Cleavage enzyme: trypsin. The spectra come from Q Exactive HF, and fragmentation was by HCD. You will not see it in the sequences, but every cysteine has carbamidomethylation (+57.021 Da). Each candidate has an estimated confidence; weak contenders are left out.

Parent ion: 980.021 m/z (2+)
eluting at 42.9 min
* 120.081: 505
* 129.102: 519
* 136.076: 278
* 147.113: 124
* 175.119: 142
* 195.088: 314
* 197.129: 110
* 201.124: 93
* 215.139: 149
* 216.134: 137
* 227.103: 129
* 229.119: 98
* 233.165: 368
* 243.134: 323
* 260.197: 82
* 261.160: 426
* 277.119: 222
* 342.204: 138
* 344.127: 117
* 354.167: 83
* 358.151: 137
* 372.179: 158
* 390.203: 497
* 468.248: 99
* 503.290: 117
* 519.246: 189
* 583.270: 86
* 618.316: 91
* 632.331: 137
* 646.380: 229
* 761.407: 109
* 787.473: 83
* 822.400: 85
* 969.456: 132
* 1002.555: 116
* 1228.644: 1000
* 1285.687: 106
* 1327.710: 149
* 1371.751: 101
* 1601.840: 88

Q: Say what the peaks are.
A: 147.113 y1 +K | 260.197 y2 +I | 646.380 y6 | 761.407 y7 +D | 1002.555 y9 +IQ | 1228.644 y11 +PE | 1327.710 y12 +V | 261.160 b2 +LF | 390.203 b3 +E | 503.290 b4 +L | 632.331 b5 +E | 129.102 y1-H2O | 233.165 a2 | 197.129 int VP | 201.124 int TV | 215.139 int EL-CO | 227.103 int PE | 229.119 int EV | 243.134 int EL | 277.119 int FE | 342.204 int LEV | 354.167 int ELE-H2O | 372.179 int ELE | 468.248 int PEIQ | 519.246 int FELE | 583.270 int PEIQD | 120.081 imm F

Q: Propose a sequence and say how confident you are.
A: LFELEVPEIQDGTVEIK [0.99]
Probable second peptide in the scan: GHYTEGAELVDSVLDVVR/2 at m/z 979.99, with 175.119 y1 | 195.088 b2 | 358.151 b3 | 787.473 y7 | 1371.751 y13 | 1601.840 y15